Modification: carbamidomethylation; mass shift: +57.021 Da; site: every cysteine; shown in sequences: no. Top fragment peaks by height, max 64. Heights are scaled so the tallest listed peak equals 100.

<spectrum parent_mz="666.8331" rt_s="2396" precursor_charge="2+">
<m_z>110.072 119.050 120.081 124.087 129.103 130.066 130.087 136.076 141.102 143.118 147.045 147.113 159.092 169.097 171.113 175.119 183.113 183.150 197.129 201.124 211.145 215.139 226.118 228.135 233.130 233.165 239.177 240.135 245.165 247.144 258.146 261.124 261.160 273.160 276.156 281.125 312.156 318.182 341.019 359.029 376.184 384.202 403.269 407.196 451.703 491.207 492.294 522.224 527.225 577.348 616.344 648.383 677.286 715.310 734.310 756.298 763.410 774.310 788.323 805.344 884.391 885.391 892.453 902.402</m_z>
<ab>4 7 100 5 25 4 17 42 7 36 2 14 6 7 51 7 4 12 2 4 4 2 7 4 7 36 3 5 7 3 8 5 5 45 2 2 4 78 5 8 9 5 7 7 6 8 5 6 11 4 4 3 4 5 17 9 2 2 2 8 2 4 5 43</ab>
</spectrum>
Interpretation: AVFIPAGWDNDK [0.99]
Formula: C62H89N15O18; Calculated mass: 1331.6510 Da; Mass error: +0.5 ppm; Explained intensity: 67%; Cleavages seen: 9 of 11; Species: Homo sapiens; Stretches of unproven order: A1-V2, N10-D11
Assigned peaks: 120.08 [Imm-F], 129.10 [y1-H2O], 130.09 [y1-NH3], 141.10 [internal PA-CO], 143.12 [a2], 147.11 [y1], 159.09 [Imm-W], 169.10 [internal PA], 171.11 [b2], 183.15 [internal IP-CO], 211.15 [internal IP], 226.12 [internal PAG], 233.17 [internal FI-CO], 247.14 [internal VF], 261.16 [internal FI], 318.18 [b3], 376.18 [y3], 451.70 [y8++], 491.21 [y4], 527.23 [internal PAGWD], 677.29 [y5], 734.31 [y6], 788.32 [y7-NH3], 805.34 [y7], 884.39 [y8-H2O], 902.40 [y8]

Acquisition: The analysed material came from Homo sapiens. Precursors were fragmented using HCD.